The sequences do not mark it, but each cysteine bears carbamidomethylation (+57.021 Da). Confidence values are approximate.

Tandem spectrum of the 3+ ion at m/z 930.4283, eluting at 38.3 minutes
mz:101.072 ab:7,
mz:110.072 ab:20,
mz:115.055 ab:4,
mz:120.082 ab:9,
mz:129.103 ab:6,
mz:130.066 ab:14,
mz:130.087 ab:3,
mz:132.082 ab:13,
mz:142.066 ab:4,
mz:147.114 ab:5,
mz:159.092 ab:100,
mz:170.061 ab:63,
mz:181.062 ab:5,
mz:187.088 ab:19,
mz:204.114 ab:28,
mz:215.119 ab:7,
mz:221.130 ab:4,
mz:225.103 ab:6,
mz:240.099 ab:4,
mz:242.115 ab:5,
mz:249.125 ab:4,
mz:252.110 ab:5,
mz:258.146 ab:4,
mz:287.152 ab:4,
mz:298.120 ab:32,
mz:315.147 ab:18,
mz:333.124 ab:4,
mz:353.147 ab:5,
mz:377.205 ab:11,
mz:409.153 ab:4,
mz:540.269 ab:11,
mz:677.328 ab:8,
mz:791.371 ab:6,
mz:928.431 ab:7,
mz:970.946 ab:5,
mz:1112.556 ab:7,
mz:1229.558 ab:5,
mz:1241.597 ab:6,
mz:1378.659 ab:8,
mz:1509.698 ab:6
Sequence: WQQGTTFTCAVMHEALHNHYTEK, very strong
Modifications: only the fixed ones
Calculated mass: 2788.2486 Da
Precursor mass error: +5.2 ppm
Bonds covered: 12 of 22
Observed mass: 2788.263 Da
Residues the ladder does not order: W1-Q2, Q3-F7, T8-V11, A15-L16, T21-E22
Peak assignments: {"147.114": "y1", "377.205": "y3", "540.269": "y4", "677.328": "y5", "791.371": "y6", "928.431": "y7", "1112.556": "y9", "1241.597": "y10", "1378.659": "y11", "1509.698": "y12", "970.946": "y16++", "315.147": "b2", "129.103": "y1-H2O", "130.087": "y1-NH3", "258.146": "y2-H2O", "1229.558": "y21-NH3++", "298.120": "b2-NH3", "287.152": "a2", "221.130": "int. TF-CO", "249.125": "int. TF", "252.110": "int. HN", "333.124": "int. TCA", "409.153": "int. FTC", "101.072": "imm. Q", "110.072": "imm. H", "120.082": "imm. F", "159.092": "imm. W"}

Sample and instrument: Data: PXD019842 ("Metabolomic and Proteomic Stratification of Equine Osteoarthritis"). The sample derives from Equus caballus. Recorded for this sample: material: synovial fluid; extract: native (no depletion). The protease used was trypsin. Data acquired on Q Exactive.